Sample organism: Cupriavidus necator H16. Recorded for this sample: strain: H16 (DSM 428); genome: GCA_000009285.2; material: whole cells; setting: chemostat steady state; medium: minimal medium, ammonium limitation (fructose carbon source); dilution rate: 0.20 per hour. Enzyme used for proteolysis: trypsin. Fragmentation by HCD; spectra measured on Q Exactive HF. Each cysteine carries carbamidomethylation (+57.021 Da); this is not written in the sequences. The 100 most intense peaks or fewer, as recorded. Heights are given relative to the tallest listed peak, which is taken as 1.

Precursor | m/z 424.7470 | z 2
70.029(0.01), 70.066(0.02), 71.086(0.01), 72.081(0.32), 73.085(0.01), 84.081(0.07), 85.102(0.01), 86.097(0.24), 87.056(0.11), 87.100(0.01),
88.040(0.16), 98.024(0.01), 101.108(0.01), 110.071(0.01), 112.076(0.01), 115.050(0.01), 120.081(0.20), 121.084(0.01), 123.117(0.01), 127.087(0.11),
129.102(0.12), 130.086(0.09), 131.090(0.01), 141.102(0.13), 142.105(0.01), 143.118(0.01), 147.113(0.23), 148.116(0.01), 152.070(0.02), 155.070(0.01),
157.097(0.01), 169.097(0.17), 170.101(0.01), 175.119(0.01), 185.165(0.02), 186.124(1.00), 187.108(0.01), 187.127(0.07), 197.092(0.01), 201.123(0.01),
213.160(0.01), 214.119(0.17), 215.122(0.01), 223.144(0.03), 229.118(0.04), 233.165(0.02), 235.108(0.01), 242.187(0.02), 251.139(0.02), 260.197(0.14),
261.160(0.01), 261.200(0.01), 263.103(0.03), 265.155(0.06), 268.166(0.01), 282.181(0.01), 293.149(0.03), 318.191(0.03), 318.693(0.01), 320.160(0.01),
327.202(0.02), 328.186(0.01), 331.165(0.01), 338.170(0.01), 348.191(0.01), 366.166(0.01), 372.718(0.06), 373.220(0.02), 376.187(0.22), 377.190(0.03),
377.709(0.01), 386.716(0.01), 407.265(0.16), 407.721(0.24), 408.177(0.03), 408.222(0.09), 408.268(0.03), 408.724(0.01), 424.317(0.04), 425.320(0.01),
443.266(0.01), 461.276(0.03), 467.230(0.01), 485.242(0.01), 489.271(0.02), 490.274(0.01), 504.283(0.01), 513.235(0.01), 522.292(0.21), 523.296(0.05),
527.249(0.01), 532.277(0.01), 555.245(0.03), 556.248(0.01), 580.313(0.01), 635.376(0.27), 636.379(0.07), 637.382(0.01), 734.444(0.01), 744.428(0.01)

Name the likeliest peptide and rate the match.
NVLDFLK 99%

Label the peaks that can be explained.
- imm(V), 72.081
- imm(V) 13C, 73.085
- imm(K-NH3), 84.081
- imm(L/I), 86.097
- a1, 87.056
- imm(L/I) 13C, 87.100
- imm(D), 88.040
- imm(K), 101.108
- imm(F), 120.081
- imm(F) 13C, 121.084
- y1-H2O, 129.102
- y1-NH3, 130.086
- y1-NH3 13C, 131.090
- y1, 147.113
- y1 13C, 148.116
- internal-VL-CO, 185.165
- a2, 186.124
- a2 13C, 187.127
- b2-NH3, 197.092
- internal-LD-CO, 201.123
- internal-VL, 213.160
- b2, 214.119
- b2 13C, 215.122
- internal-LD, 229.118
- internal-FL-CO, 233.165
- internal-DF-CO, 235.108
- y2-H2O, 242.187
- y2, 260.197
- internal-FL, 261.160
- y2 13C, 261.200
- internal-DF, 263.103
- y5 2+, 318.191
- y5 2+ 13C, 318.693
- b3, 327.202
- internal-VLD, 328.186
- internal-LDF, 376.187
- internal-LDF 13C, 377.190
- y3, 407.265
- internal-LDFL, 489.271
- internal-LDFL 13C, 490.274
- y4-H2O, 504.283
- y4, 522.292
- y4 13C, 523.296
- y5, 635.376
- y5 13C, 636.379
- y5 13C2, 637.382
- y6, 734.444

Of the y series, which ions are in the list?
y1, y2, y3, y4, y5 and y6.

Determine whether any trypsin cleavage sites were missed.
None.

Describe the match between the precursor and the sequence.
The m/z should be 424.7475 in theory, so the error is -1.1 ppm.

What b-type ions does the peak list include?
b2 and b3.